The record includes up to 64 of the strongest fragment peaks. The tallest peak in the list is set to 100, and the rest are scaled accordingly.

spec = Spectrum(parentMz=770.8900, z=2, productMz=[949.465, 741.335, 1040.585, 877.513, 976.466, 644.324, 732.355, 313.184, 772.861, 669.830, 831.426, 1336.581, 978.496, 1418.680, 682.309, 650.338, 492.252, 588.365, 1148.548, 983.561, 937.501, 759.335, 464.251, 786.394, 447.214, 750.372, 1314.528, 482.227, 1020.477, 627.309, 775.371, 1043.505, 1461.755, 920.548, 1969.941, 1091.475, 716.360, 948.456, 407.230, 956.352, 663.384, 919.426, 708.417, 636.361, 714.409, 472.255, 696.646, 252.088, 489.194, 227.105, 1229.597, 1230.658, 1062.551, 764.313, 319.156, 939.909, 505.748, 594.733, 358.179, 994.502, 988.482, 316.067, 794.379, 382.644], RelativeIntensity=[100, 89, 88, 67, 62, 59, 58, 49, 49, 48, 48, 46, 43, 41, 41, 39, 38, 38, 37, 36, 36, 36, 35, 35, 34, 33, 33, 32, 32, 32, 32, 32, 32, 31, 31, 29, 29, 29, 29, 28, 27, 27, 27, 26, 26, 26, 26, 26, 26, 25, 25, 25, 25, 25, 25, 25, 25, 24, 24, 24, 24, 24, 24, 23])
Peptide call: IAQSYNTIWSMVK [very likely, 90%]
Mods: none
Molecular formula: C70H109N17O20S
Monoisotopic mass: 1539.7755 Da
Precursor error: -6.6 ppm
Intensity explained: 9%
Organism: Mus musculus
Measured neutral mass: 1539.765 Da
Fragment matches:
313.18,b3
464.25,y4
650.34,y5
669.83,y11-H2O 2+
978.50,y8

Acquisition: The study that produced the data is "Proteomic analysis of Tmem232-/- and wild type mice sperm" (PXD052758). The sample material stems from Mus musculus. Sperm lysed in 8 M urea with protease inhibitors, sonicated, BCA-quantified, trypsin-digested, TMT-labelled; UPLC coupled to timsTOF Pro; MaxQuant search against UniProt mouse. Experimental condition: material: sperm from caudal epididymis; time: 8 weeks old; multiplexed genotypes: Tmem232 knockout and wild type. The protein sample was treated with trypsin for digestion. Instrument of acquisition: timsTOF Pro. Fragment peaks have been charge-reduced to 1+ wherever their charge could be determined.